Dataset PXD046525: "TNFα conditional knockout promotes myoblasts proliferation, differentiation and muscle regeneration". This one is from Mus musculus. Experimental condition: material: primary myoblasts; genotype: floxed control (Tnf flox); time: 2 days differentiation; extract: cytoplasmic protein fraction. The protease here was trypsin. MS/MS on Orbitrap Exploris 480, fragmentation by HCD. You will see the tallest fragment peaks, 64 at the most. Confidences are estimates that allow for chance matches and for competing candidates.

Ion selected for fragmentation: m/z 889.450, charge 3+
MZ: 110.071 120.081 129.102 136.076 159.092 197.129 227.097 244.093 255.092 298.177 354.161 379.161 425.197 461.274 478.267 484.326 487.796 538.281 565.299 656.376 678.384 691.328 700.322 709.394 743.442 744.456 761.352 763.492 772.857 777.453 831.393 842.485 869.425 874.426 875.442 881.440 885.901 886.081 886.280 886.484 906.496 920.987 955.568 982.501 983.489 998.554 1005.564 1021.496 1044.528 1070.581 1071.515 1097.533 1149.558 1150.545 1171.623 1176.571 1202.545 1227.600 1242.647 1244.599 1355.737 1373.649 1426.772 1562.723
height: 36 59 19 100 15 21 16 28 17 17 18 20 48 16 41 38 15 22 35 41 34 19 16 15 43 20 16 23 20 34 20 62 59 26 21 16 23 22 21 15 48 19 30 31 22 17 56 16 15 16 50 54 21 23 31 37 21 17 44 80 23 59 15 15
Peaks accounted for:
Y immonium: 136.076
F immonium: 120.081
y9: 1005.564
b10: 1071.515
y8: 906.496
y4: 478.267
H immonium: 110.071
y5: 565.299
y7: 777.453
y6: 678.384
b16^2: 831.393
b15-H2O^2: 772.857
b14-H2O^2: 691.328
y1-H2O: 129.102
internal-IPS: 298.177
b15: 1562.723
Candidates:
  TDGSFVVHDIPSGSYVVEVISPAYK [highly likely]
Chemical formula: C122H184N28O39 | Residues the ladder does not order: T1-I10, P11-Y15, P22-K25
Further peaks fit a co-eluting peptide: DAGYEFDIC[Carbamidomethyl]FTSVQK [z=2] - b3 244.093, y4 461.274, y6 709.394, y7 869.425, y8 982.501, y9 1097.533, y10 1244.599, y11 1373.649